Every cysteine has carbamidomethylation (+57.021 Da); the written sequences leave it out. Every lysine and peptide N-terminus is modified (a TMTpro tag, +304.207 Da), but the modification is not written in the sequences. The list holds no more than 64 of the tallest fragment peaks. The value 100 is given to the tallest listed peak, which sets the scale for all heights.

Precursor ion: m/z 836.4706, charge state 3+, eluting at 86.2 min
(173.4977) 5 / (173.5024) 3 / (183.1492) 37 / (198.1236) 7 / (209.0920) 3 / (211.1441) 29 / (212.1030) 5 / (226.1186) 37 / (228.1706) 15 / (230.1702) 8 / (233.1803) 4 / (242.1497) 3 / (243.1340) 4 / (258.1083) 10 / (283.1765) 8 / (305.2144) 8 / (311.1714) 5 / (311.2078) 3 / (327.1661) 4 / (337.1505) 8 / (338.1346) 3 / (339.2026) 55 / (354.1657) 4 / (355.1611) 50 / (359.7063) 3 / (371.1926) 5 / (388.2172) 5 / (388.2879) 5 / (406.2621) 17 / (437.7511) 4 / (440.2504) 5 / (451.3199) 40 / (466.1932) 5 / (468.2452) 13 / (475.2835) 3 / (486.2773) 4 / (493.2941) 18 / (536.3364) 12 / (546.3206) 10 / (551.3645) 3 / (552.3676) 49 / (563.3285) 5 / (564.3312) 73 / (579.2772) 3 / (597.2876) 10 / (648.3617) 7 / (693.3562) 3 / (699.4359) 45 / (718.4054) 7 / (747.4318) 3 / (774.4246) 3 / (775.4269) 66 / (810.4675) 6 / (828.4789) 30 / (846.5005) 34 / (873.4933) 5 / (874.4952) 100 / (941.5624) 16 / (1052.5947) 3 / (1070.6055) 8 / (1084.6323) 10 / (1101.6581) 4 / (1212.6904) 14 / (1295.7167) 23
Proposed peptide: TSAPGGVPLQPQELEFTK
Confidence: 0.99
Alternative assignments: -
Modified residues: only the fixed ones; Molecular formula: C101[13C]14H185N23[15N]4O34; Cleavages seen: 14 of 17; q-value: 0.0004; Source protein: Cytochrome b-c1 complex subunit 2, mitochondrial (Uqcrc2, P32551); Organism: Rattus norvegicus; Precursor neutral mass: 2506.390 Da; Order not shown by the fragments: P4-G5, P8-L9, P11-Q12
Peaks accounted for: 451.3199 (y(1)); 552.3676 (y(2)); 699.4359 (y(3)); 828.4789 (y(4)); 941.5624 (y(5)); 1070.6055 (y(6)); 1295.7167 (y(8)); 648.3617 (y(8)^2+); 406.2621 (b(1)); 493.2941 (b(2)); 564.3312 (b(3)); 718.4054 (b(5)); 775.4269 (b(6)); 874.4952 (b(7)); 1084.6323 (b(9)); 1212.6904 (b(10)); 810.4675 (y(4)-H2O); 1052.5947 (y(6)-H2O); 475.2835 (b(2)-H2O); 546.3206 (b(3)-H2O); 536.3364 (a(3)); 747.4318 (a(6)); 846.5005 (a(7)); 183.1492 (internal-PL-CO); 198.1236 (internal-QP-CO); 211.1441 (internal-PL); 212.1030 (internal-PGG); 226.1186 (internal-QP); 242.1497 (internal-LQ); 243.1340 (internal-EL); 258.1083 (internal-QE); 311.1714 (internal-PGGV); 337.1505 (internal-PQE-H2O); 339.2026 (internal-PLQ); 355.1611 (internal-PQE); 371.1926 (internal-QEL); 468.2452 (internal-PQEL); 597.2876 (internal-PQELE); 693.3562 (internal-PLQPQE); 305.2144 (whole tag)

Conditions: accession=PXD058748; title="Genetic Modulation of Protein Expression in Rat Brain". The sample analysed here came from Rattus norvegicus. Sample conditions: material: whole brain. For digestion, trypsin was used. How were the spectra acquired? On Orbitrap Fusion, using HCD.